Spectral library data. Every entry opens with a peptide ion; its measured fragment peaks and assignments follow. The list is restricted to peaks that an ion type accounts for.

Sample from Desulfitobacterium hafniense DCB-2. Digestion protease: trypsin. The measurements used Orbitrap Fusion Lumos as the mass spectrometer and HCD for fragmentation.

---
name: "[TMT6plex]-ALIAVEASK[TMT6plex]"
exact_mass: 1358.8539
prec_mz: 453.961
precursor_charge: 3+
mz: [102.055, 230.171, 301.209, 376.278, 386.298, 414.293, 463.310, 499.383, 527.378, 534.348, 598.415, 645.380, 663.390, 697.484]
intensity: [12.4, 57.1, 21.8, 83.3, 8.7, 50.1, 56.7, 9.9, 65.4, 37.7, 100.0, 10.5, 21.2, 19.5]
annotation: ["immonium E", "cleaved tag", "b1", "y1", "a2", "b2", "y2", "a3", "b3", "y3", "b4", "y4-H2O", "y4", "b5"]
Match probability: 0.99